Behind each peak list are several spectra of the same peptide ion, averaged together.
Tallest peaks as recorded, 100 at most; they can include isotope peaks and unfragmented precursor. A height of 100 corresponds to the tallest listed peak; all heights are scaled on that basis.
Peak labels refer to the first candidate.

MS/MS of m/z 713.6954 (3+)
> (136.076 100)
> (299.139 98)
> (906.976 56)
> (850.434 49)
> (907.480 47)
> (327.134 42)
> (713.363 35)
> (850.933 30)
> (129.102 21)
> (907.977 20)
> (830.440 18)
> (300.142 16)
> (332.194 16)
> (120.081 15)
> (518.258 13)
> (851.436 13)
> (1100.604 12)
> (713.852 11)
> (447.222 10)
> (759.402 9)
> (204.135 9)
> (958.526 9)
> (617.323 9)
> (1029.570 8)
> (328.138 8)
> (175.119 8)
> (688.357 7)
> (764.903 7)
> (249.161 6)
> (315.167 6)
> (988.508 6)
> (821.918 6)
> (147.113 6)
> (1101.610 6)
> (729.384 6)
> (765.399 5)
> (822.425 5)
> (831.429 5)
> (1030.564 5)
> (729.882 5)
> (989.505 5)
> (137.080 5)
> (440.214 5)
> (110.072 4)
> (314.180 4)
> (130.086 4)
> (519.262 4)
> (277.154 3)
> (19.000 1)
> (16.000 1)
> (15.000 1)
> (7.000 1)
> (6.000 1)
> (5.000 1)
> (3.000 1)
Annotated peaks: 147.113 is y1 +K, 204.135 is y2 +G, 332.194 is y3 +Q, 447.222 is y4 +N[Deamidated], 518.258 is y5 +A, 617.323 is y6 +V, 688.357 is y7 +A, 759.402 is y8 +A, 830.440 is y9 +A, 958.526 is y10 +K, 1029.570 is y11 +A, 1100.604 is y12 +A, 729.384 is y15²⁺ +DEI, 764.903 is y16²⁺ +A, 821.918 is y17²⁺ +N, 850.434 is y18²⁺ +G, 906.976 is y19²⁺ +L, 988.508 is y20²⁺ +Y, 327.134 is b2 +YY, 440.214 is b3 +L, 129.102 is y1-H2O, 130.086 is y1-NH3, 314.180 is y3-H2O, 315.167 is y3-NH3, 299.139 is a2, 249.161 is int(YL-CO), 277.154 is int(YL), 136.076 is imm(Y), 137.080 is imm(Y)+i, 300.142 is a2+i, 328.138 is b2+i, 519.262 is y5+i, 729.882 is y15²⁺+i, 765.399 is y16²⁺+i, 822.425 is y17²⁺+i, 850.933 is y18²⁺+i, 851.436 is y18²⁺+2i, 907.480 is y19²⁺+i, 907.977 is y19²⁺+2i, 1030.564 is y11+i, 1101.610 is y12+i
Ranked matches:
* YYLGNADEIAAKAAAVAN[Deamidated]QGK (99%)
Molecular formula: C94H147N25O32; Monoisotopic mass: 2138.0644 Da; Protein: 2,3-bisphosphoglycerate-dependent phosphoglycerate mutase (gpmA, P62707); Residues: 228-248

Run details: The sample material stems from Escherichia coli. The technique used to fragment the peptides was HCD.